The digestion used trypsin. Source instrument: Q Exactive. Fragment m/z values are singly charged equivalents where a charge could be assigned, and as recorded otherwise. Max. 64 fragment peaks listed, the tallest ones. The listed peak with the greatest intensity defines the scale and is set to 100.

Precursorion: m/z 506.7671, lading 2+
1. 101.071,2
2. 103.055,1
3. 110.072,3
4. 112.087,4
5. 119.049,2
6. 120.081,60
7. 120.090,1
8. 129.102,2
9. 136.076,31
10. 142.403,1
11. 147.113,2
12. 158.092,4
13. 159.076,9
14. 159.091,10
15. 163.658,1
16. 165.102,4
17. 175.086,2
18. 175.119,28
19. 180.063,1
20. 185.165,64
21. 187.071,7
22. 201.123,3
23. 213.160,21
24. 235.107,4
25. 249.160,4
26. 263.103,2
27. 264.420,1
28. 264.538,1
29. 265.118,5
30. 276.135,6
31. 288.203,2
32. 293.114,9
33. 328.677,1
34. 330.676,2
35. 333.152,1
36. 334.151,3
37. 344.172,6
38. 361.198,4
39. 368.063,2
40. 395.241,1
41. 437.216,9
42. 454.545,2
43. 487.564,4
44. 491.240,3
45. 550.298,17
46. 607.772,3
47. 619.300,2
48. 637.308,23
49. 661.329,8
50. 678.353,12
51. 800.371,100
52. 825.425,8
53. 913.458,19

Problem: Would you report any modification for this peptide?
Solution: No modification to report.

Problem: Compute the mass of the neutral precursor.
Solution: Using (m/z − 1.00728) × 2, the mass is 1011.520 Da.

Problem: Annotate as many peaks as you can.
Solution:
175.12,y1 +R
361.20,y2 +W
637.31,y4 +EF
800.37,y5 +Y
913.46,y6 +L
213.16,b2 +VL
158.09,y1-NH3
344.17,y2-NH3
491.24,y3-NH3
619.30,y4-H2O
185.17,a2
265.12,internal-YE-CO
293.11,internal-YE
112.09,immonium R-NH3
120.08,immonium F
136.08,immonium Y
159.09,immonium W

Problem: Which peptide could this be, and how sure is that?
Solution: VLYEFWR (confidence 0.99)

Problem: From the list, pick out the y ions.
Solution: y1, y2, y4, y5 and y6.

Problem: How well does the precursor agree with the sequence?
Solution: The mass error is +1.8 ppm, as the calculated m/z is 506.7662.

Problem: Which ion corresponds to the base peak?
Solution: The ion y5 gives the peak at m/z 800.371; it corresponds to the last 5 residues (YEFWR), charge 1+.